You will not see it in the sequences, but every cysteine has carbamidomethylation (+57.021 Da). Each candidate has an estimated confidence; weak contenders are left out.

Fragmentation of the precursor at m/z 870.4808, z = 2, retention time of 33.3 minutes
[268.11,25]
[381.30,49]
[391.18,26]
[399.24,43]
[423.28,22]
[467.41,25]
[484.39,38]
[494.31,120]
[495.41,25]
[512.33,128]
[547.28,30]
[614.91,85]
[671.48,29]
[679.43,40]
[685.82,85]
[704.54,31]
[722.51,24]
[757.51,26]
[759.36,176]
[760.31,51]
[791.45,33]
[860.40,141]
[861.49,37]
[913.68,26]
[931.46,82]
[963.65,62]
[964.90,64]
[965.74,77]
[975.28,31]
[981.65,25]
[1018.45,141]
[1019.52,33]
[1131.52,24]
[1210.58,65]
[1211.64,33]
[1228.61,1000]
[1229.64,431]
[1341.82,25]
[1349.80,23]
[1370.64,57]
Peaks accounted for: y12 (1228.61); y12 iso1 (1229.64); y7 (759.36); y8 (860.40); y10 (1018.45); b5 (512.33); b5-18 (494.31); y12^2 (614.91); y9 (931.46); y12-18 (1210.58); b10-18 (963.65); y7 iso1 (760.31); b4-18 (381.30); b4 (399.24); a5 (484.39); y10 iso1 (1019.52); b8-18 (791.45); b7-18 (704.54); y5 (547.28); y13^2 (671.48); y15^2 (757.51); y3 (391.18); y13 (1341.82); b10 (981.65); b5-18 iso1 (495.41); b7 (722.51); y11 (1131.52); b14 (1349.80)
Ranking:
  LLATLPISATPDGVSER (0.99)
Modifications: none | Molecular formula: C76H130N20O26 | Mass error: +0.3 ppm | Matched intensity: 85% | Bond coverage: 10 of 16 | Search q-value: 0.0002 | From protein: Epoxide hydrolase EphH (ephH, O53388) | Organism: Mycobacterium tuberculosis

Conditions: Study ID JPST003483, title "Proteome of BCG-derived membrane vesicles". The sample was obtained from Mycobacterium tuberculosis variant bovis BCG. Proteins were proteolysed with trypsin. The spectra were recorded on LTQ Orbitrap Velos Pro. Fragment masses are of low resolution, good to about 0.5 m/z.